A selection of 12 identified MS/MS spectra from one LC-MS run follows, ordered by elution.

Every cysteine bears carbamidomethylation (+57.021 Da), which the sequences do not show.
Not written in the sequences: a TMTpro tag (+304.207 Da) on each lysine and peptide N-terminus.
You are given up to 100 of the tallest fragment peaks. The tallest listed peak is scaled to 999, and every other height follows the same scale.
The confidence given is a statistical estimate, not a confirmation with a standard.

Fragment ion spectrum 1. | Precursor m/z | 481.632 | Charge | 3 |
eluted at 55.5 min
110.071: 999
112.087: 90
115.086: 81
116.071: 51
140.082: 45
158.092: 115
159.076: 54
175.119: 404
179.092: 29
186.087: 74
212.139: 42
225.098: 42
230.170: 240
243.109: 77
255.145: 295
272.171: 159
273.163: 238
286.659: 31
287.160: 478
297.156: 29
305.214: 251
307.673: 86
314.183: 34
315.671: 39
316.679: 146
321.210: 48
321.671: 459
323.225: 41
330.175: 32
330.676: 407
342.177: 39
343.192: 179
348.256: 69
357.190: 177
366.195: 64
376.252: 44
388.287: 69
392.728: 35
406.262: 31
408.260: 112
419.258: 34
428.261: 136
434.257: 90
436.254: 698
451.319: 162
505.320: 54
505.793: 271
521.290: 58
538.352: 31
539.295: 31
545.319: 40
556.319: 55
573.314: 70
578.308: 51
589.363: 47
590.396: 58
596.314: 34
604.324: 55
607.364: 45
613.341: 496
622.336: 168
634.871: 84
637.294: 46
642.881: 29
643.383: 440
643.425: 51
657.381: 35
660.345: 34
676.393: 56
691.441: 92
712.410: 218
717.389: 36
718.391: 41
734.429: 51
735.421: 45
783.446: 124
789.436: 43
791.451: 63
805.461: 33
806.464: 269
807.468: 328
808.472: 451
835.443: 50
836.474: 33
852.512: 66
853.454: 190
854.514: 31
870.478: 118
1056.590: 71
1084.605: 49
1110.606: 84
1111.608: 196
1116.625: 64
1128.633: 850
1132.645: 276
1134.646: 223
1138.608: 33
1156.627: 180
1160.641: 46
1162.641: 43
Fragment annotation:
y1 +K 451.319
y6 2+ 505.320
b1 +E 434.257
b2 +S 521.290
b3 +T 622.336
b4 +I 735.421
b5 +T 836.474
y2-NH3 590.396
y3-NH3 691.441
b3-H2O 604.324
a1 406.262
a5 808.472
imm R-NH3 112.087
cleaved tag 305.214
Possible sequences:
  ESTITRK	0.90
Mods: only the fixed ones
Monoisotopic mass: 1441.8750 Da
Cleavages seen: 6 of 6
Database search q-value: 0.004
Order not fixed by the main ion series: none
Probably mixed in: MHSAVGQGVPR/3 at m/z 481.60, with y1 175.119, y2 272.171, y4 428.261, y5 556.319, b2 573.314, y6 613.341, b3 660.345, y7 712.410, y8 783.446, y9 870.478

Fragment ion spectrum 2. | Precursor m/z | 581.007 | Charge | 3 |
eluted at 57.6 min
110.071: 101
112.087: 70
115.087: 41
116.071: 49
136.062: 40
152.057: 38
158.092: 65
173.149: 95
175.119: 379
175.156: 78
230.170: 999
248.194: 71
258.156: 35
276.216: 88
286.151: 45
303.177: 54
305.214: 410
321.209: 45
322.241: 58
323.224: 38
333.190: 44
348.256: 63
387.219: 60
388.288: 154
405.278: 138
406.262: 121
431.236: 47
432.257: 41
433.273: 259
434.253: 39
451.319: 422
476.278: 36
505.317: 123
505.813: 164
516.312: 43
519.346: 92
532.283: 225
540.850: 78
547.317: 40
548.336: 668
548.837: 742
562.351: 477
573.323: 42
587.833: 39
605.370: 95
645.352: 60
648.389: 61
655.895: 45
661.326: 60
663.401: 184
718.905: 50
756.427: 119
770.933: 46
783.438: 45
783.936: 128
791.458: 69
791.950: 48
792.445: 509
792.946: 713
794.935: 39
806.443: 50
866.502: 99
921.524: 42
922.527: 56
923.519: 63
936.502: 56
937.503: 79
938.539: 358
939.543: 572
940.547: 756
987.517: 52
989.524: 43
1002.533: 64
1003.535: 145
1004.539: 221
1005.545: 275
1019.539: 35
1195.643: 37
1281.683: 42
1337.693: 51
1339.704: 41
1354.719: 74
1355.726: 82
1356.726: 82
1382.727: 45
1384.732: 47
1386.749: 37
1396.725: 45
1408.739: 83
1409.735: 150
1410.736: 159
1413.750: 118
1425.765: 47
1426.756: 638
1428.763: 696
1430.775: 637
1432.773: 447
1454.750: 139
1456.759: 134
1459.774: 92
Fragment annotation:
y1 +R 175.119
y2 +Q 303.177
y3 +Q 431.236
y4 +T 532.283
y5 +E 661.326
y6 2+ +K 547.317
b1 +T 406.262
b2 +L 519.346
b3 +E 648.389
b4 2+ +K 540.850
b5 2+ +E 605.370
b6 2+ +T 655.895
y1-NH3 158.092
y2-NH3 286.151
imm R-NH3 112.087
cleaved tag 305.214
Possible sequences:
  TLEKETQQR	0.90
Mods: only the fixed ones
Monoisotopic mass: 1740.0027 Da
Cleavages seen: 8 of 8
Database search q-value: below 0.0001
Order not fixed by the main ion series: none

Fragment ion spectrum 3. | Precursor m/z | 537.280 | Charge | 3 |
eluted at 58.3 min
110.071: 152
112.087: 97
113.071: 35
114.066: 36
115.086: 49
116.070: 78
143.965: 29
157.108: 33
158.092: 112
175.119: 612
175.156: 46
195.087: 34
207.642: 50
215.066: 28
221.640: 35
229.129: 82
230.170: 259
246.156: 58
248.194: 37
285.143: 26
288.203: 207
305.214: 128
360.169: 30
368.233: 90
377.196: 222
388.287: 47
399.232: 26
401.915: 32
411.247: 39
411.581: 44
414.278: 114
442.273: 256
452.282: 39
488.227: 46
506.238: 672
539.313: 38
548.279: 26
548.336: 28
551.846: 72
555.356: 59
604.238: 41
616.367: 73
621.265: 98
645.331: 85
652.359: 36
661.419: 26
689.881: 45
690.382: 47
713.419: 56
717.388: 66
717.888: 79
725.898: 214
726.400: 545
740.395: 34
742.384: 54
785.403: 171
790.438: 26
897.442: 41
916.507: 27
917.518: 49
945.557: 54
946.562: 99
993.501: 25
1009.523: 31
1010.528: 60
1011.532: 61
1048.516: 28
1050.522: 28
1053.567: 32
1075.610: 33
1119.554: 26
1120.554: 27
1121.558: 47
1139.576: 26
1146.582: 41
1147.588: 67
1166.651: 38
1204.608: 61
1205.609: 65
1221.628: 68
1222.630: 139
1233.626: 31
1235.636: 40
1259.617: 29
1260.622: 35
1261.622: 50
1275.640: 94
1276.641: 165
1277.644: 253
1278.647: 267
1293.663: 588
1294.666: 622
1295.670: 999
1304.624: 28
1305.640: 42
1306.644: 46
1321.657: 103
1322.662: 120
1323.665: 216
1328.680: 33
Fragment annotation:
y1 +R 175.119
y6 548.279
y7 +P 645.331
y8 +P 742.384
b1 +F 452.282
b2 +S 539.313
b4 +SN 740.395
y1-H2O 157.108
y1-NH3 158.092
imm R-NH3 112.087
cleaved tag 305.214
Possible sequences:
  FSSNQPPAAGSSR	0.90
Mods: only the fixed ones
Monoisotopic mass: 1608.8181 Da
Cleavages seen: 7 of 12
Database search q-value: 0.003
Order not fixed by the main ion series: S3-N4, A8-S12
Probably mixed in: HLKDEMAR/3 at m/z 536.64, with y2 246.156, y3 377.196, y4 506.238, b2 555.356, y5 621.265, y6 1053.567, y7 1166.651

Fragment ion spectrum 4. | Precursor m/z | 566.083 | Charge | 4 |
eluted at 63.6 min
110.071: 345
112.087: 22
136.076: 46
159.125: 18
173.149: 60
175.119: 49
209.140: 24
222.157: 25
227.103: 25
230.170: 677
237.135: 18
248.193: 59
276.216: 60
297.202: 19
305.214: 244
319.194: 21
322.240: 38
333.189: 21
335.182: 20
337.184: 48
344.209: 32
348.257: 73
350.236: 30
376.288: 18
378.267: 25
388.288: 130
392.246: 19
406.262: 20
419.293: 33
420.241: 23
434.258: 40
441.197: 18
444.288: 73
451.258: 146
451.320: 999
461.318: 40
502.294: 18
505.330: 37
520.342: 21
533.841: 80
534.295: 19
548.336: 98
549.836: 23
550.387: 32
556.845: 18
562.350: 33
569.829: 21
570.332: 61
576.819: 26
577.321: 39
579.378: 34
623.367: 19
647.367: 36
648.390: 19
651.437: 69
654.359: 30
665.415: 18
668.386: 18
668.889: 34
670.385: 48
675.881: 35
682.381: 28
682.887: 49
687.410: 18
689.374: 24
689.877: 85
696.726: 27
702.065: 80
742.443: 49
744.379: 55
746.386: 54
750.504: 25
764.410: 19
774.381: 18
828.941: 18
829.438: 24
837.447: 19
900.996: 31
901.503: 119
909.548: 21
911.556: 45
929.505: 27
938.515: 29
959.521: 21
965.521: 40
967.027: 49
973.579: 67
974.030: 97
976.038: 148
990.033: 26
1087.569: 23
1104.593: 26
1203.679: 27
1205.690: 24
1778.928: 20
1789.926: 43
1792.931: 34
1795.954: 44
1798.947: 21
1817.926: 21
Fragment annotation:
y1 +K 451.320
y2 +Q 579.378
y3 +Y 742.443
y10 2+ 900.996
b1 +R 461.318
b3 +PE 687.410
b3 2+ 344.209
b5 +VD 901.503
b5 2+ 451.258
b7 +GE 1087.569
y2-NH3 562.350
b3-NH3 670.385
PEVD internal 441.197
imm R-NH3 112.087
imm Y 136.076
cleaved tag 305.214
Possible sequences:
  RPEVDGEKYQK	0.99
Mods: only the fixed ones
Monoisotopic mass: 2260.2997 Da
Cleavages seen: 7 of 10
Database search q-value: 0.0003
Order not fixed by the main ion series: P2-E3, V4-D5, G6-E7

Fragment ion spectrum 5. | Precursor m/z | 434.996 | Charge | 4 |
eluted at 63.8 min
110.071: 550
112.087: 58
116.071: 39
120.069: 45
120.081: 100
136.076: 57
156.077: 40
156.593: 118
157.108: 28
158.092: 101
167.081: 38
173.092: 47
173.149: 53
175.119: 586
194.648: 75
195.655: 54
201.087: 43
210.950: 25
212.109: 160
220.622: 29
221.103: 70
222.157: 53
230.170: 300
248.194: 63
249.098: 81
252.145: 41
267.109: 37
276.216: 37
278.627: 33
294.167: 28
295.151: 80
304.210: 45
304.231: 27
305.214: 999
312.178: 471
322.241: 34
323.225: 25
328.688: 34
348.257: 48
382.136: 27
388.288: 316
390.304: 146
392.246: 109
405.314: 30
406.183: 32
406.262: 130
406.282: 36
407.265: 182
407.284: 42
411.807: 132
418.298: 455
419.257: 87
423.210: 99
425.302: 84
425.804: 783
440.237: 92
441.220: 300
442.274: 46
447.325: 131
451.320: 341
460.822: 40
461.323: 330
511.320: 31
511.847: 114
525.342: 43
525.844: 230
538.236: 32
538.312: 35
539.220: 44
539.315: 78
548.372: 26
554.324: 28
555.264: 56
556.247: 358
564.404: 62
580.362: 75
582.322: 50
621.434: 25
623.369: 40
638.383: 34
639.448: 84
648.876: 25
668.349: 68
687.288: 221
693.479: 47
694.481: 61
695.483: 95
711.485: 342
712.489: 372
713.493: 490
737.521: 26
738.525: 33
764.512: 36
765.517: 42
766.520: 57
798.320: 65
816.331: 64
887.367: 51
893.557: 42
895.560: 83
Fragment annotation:
y1 +R 175.119
y2 +H 312.178
y2 2+ 156.593
y3 +E 441.220
y4 +D 556.247
y4 2+ 278.627
y5 +M 687.288
y6 +E 816.331
y7 +A 887.367
b1 +L 418.298
b2 2+ +K 425.804
b3 2+ +A 461.323
b4 2+ +E 525.844
b6 2+ +MD 648.876
y1-H2O 157.108
y1-NH3 158.092
y2-H2O 294.167
y2-NH3 295.151
y3-H2O 423.210
y3-H2O 2+ 212.109
y4-H2O 538.236
y4-NH3 539.220
y6-H2O 798.320
a1 390.304
AE-CO internal 173.092
AE internal 201.087
EH-H2O internal 249.098
EH internal 267.109
DEH internal 382.136
imm H 110.071
imm R-NH3 112.087
cleaved tag 305.214
Possible sequences:
  LKAEMDEHR	0.99
Mods: only the fixed ones
Monoisotopic mass: 1735.9536 Da
Cleavages seen: 8 of 8
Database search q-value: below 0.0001
Order not fixed by the main ion series: none
Probably mixed in: SFVIDHQR/3 at m/z 435.91, with y3 440.237, b2 539.315, y4 555.264, b3 638.383, y5 668.349

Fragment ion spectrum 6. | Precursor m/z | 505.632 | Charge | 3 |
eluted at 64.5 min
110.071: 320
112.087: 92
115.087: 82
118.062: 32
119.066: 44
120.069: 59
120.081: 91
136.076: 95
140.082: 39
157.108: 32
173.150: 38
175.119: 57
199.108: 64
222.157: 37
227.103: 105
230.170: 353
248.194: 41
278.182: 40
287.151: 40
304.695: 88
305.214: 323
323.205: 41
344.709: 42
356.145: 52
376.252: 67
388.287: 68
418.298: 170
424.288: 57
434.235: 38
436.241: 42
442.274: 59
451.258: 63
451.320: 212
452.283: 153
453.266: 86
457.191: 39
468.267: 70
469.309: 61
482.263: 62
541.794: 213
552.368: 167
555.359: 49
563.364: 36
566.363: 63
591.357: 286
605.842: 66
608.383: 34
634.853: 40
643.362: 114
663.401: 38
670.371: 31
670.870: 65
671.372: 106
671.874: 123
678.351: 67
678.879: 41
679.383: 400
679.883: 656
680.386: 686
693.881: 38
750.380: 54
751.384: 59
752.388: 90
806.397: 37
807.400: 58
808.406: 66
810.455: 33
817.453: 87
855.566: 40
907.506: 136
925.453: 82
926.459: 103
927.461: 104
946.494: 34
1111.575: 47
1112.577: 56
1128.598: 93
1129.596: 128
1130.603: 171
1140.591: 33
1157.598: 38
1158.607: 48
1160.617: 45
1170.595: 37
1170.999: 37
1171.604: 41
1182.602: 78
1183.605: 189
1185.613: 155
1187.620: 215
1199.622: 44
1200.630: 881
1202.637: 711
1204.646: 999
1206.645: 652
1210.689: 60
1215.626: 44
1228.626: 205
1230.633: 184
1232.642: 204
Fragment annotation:
y1 +K 451.320
y2 +T 552.368
y4 +EE 810.455
y5 +P 907.506
b1 +F 452.283
b2 +R 608.383
b2 2+ 304.695
b5 2+ +PEE 482.263
y3-H2O 663.401
b2-NH3 591.357
b3-NH3 2+ 344.709
b4-NH3 817.453
b5-NH3 946.494
a1 424.288
imm R-NH3 112.087
imm F 120.081
cleaved tag 305.214
Possible sequences:
  FRPEETK	0.90
Mods: only the fixed ones
Monoisotopic mass: 1513.8750 Da
Cleavages seen: 5 of 6
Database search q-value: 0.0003
Order not fixed by the main ion series: none

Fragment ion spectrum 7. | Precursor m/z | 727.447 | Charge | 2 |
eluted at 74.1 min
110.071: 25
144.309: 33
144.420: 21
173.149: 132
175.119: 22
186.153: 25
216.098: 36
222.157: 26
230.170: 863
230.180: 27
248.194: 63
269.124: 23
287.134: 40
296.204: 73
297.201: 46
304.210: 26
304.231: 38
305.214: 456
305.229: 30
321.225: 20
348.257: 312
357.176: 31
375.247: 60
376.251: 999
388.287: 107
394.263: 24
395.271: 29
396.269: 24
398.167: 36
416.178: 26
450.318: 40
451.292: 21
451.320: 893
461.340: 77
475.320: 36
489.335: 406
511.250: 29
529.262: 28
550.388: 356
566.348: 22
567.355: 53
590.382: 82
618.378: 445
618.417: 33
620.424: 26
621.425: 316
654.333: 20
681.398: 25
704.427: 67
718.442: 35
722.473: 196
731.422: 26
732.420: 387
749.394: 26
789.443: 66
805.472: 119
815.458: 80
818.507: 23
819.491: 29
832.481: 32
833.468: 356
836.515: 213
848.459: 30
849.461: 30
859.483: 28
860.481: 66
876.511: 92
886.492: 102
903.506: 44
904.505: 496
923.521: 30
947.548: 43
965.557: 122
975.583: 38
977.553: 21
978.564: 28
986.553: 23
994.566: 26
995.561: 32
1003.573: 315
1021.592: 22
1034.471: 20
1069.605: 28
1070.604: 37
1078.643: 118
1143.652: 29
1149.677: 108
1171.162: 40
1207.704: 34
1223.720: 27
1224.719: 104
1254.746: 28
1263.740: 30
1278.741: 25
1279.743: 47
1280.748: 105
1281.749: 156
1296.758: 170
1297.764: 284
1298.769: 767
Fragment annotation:
y1 +K 451.320
y2 +V 550.388
y3 +A 621.425
y4 +T 722.473
y5 +N 836.515
y6 +E 965.557
y7 +L 1078.643
b1 +A 376.251
b2 +L 489.335
b3 +E 618.378
b4 +N 732.420
b5 +T 833.468
b6 +A 904.505
b7 +V 1003.573
y5-H2O 818.507
y5-NH3 819.491
y6-H2O 947.548
b5-H2O 815.458
b6-H2O 886.492
b7-NH3 986.553
a1 348.257
a2 461.340
a3 590.382
a4 704.427
a5 805.472
a6 876.511
a7 975.583
p-H2O 2+ 718.442
NT internal 216.098
NTA-H2O internal 269.124
NTA internal 287.134
LEN internal 357.176
ENTA internal 416.178
cleaved tag 305.214
Possible sequences:
  ALENTAVK	0.99
Mods: only the fixed ones
Monoisotopic mass: 1452.8797 Da
Cleavages seen: 7 of 7
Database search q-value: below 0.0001
Order not fixed by the main ion series: none

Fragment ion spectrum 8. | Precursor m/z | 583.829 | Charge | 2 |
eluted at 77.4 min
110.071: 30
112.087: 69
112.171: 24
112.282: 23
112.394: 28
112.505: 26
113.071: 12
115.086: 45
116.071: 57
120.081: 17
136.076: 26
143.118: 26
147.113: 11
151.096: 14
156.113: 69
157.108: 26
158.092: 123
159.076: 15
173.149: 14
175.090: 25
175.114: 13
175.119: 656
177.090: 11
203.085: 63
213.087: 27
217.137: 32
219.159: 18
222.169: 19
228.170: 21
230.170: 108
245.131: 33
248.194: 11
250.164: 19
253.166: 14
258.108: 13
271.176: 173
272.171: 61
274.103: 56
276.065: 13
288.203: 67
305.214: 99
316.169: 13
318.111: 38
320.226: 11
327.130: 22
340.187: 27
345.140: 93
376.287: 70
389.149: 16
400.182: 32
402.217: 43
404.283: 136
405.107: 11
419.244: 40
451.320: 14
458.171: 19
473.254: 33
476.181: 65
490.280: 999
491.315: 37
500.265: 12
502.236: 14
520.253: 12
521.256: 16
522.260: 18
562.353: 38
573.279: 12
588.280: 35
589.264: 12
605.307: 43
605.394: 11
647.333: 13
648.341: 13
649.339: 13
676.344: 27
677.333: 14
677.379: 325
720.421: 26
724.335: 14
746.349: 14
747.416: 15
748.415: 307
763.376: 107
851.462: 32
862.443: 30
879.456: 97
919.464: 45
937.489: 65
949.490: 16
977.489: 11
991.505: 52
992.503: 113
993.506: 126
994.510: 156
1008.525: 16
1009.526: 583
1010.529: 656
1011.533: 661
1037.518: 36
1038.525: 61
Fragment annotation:
y1 +R 175.119
y2 +L 288.203
y3 +M 419.244
y4 +A 490.280
y5 +D 605.307
y6 +A 676.344
y7 +S 763.376
b1 +V 404.283
b2 +S 491.315
b3 +A 562.353
b4 +D 677.379
b5 +A 748.415
b6 +M 879.456
y1-H2O 157.108
y1-NH3 158.092
y2-NH3 271.176
y3-NH3 402.217
y4-NH3 473.254
y5-NH3 588.280
y7-NH3 746.349
a1 376.287
a5 720.421
a6 851.462
SA internal 159.076
AM-CO internal 175.090
AM internal 203.085
ML-CO internal 217.137
ML internal 245.131
ADA internal 258.108
SAD internal 274.103
AML internal 316.169
DAM internal 318.111
SADA internal 345.140
ADAM internal 389.149
imm R-NH3 112.087
cleaved tag 305.214
Possible sequences:
  VSADAMLR	0.99
Mods: only the fixed ones
Monoisotopic mass: 1165.6450 Da
Cleavages seen: 7 of 7
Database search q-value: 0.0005
Order not fixed by the main ion series: none

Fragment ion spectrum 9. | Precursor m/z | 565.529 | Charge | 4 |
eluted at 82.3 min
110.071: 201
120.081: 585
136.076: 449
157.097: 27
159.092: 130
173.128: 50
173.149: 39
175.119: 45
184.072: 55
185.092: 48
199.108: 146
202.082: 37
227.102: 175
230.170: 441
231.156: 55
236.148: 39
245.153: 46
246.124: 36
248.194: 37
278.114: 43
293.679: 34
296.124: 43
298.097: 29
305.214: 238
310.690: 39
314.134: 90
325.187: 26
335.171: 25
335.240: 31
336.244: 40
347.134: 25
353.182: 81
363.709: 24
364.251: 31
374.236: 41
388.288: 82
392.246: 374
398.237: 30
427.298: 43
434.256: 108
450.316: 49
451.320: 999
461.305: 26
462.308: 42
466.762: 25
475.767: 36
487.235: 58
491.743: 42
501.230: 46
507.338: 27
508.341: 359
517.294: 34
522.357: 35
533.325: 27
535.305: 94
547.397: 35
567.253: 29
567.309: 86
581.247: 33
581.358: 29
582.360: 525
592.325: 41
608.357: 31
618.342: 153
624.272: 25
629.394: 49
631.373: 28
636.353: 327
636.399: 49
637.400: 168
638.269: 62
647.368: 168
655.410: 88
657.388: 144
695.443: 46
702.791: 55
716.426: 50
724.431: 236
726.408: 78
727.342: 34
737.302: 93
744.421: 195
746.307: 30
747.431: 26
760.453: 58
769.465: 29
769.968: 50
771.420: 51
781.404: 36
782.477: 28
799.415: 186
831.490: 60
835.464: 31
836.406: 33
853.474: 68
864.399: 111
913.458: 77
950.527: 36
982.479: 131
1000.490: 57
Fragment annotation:
y1 +K 451.320
y2 +G 508.341
y3 +F 655.410
b2 +FD 567.309
b3 +C 727.342
b4 +H 864.399
b5 2+ +H 501.230
b6 2+ +C 581.247
b7 2+ +N 638.269
b8 2+ +E 702.791
b9 2+ +S 746.307
b9-H2O 2+ 737.302
a4 836.406
imm H 110.071
imm F 120.081
cleaved tag 305.214
Possible sequences:
  FDCHHCNESLFGK	0.99
Mods: only the fixed ones
Monoisotopic mass: 2258.0858 Da
Cleavages seen: 11 of 12
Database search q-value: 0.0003
Order not fixed by the main ion series: F1-D2
Probably mixed in: SPPASPESWK/3 at m/z 565.32, with y2 637.400, b4 657.388, y3 724.431, b5 744.421, y4 853.474, y5 950.527

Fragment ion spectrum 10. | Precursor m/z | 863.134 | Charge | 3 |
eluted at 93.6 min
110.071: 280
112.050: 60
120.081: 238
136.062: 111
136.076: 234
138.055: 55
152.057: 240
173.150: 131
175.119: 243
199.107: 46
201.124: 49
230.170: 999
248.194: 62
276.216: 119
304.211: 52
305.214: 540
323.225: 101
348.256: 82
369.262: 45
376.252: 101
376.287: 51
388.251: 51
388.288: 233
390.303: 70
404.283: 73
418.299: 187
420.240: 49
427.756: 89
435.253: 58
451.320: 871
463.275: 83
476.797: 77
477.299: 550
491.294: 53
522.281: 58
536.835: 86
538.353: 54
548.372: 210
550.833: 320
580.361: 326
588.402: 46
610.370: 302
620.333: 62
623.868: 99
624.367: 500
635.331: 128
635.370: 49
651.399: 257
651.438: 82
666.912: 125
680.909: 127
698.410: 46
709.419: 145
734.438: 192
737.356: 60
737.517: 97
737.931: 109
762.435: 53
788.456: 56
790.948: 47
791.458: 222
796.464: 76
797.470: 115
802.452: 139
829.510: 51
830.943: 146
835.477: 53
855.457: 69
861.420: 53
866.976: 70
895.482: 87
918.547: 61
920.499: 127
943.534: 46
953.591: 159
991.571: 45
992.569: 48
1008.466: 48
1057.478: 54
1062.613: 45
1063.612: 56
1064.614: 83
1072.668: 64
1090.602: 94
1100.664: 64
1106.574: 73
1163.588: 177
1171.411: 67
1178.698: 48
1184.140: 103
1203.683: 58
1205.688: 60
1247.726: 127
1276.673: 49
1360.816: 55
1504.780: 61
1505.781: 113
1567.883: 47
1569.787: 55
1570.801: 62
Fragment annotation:
y1 +K 451.320
y2 +E 580.361
y3 +A 651.399
y5 +GM(ox) 855.457
b1 +K 737.517
b1 2+ 369.262
b3 +TD 953.591
b3 2+ 477.299
b4 +F 1100.664
b4 2+ 550.833
b5 +F 1247.726
b5 2+ 624.367
b6 +I 1360.816
b6 2+ 680.909
b7 2+ +G 709.419
b8 2+ +G 737.931
b9 2+ +E 802.452
b10 2+ +E 866.976
b11 2+ +G 895.482
y4-CH4SO 734.438
y5-CH4SO 791.458
y6-CH4SO 920.499
y9-CH4SO 1163.588
y10-CH4SO 1276.673
y12-CH4SO 1570.801
a4 1072.668
imm F 120.081
cleaved tag 305.214
Possible sequences:
  KTDFFIGGEEGM(ox)AEK	0.99
Mods: oxidation on M12
Monoisotopic mass: 2586.3821 Da
Cleavages seen: 13 of 14
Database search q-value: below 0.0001
Order not fixed by the main ion series: T2-D3

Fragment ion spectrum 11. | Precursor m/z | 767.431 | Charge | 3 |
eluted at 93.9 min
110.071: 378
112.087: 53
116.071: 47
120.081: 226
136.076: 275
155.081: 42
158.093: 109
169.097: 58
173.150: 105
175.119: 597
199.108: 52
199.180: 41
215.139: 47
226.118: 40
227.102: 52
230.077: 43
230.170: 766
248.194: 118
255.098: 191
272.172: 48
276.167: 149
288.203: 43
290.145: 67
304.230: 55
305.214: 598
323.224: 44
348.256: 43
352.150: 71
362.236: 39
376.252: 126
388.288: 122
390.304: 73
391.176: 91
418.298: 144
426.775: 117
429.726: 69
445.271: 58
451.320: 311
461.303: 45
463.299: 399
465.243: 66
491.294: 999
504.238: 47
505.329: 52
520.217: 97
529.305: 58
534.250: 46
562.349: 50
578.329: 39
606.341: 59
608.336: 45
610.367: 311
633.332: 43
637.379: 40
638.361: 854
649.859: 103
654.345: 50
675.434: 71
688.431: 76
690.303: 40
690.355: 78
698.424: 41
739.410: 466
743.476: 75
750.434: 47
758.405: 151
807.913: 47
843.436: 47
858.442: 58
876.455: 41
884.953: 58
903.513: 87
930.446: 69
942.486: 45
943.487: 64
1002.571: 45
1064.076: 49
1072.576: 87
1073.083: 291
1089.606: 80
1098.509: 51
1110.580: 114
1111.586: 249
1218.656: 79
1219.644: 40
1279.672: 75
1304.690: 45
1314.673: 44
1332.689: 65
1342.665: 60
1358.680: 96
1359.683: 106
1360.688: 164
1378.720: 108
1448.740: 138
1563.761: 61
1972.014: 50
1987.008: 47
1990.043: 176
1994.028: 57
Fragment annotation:
y1 +R 175.119
y2 +L 288.203
y7 743.476
y8 +C 903.513
y9 +V 1002.571
y10 +S 1089.606
y11 +E 1218.656
y13 +TE 1448.740
y14 +D 1563.761
b2 2+ +KD 426.775
b5 2+ +TEE 606.341
b6 2+ +S 649.859
b9 2+ +VCG 807.913
b10 2+ +A 843.436
y1-NH3 158.093
y10-NH3 1072.576
b11-H2O 2+ 884.953
imm R-NH3 112.087
cleaved tag 305.214
Possible sequences:
  KDTEESVCGATLLLR	0.90
Mods: only the fixed ones
Monoisotopic mass: 2299.2703 Da
Cleavages seen: 11 of 14
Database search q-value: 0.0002
Order not fixed by the main ion series: T3-E4, T11-L13

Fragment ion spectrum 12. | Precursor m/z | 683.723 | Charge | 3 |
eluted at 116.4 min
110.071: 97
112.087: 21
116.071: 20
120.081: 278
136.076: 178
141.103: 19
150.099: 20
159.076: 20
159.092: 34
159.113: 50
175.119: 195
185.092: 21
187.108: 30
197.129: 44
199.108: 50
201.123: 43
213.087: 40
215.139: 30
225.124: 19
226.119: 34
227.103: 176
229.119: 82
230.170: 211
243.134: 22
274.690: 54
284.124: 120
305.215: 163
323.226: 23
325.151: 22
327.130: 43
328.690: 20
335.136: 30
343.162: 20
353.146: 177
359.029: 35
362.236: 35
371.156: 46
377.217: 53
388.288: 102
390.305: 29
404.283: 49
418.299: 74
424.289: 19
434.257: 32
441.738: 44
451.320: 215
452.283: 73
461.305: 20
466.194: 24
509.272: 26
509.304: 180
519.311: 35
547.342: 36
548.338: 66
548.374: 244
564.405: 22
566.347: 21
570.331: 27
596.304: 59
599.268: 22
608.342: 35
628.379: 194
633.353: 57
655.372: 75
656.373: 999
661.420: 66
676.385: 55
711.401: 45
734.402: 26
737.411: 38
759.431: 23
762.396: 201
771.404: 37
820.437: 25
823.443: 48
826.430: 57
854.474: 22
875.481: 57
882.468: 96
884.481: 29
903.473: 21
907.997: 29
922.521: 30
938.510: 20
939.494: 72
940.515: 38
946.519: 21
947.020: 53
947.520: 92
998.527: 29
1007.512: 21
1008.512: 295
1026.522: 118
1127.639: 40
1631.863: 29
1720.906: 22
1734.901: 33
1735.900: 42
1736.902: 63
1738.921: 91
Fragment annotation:
y1 +R 175.119
y6 1127.639
y10 1631.863
b1 +I 418.299
b2 +E 547.342
b3 +E 676.385
b5 +FV 922.521
a1 390.305
imm R-NH3 112.087
imm F 120.081
imm Y 136.076
cleaved tag 305.215
Possible sequences:
  IEEFVYEKLDR	0.90
Mods: only the fixed ones
Monoisotopic mass: 2048.1439 Da
Cleavages seen: 5 of 10
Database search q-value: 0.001
Order not fixed by the main ion series: F4-V5, Y6-D10

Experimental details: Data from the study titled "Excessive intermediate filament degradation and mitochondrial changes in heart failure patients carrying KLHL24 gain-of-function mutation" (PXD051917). This one is from Homo sapiens. For digestion, trypsin was used. Spectra were acquired by HCD fragmentation; the instrument was Orbitrap Exploris 480.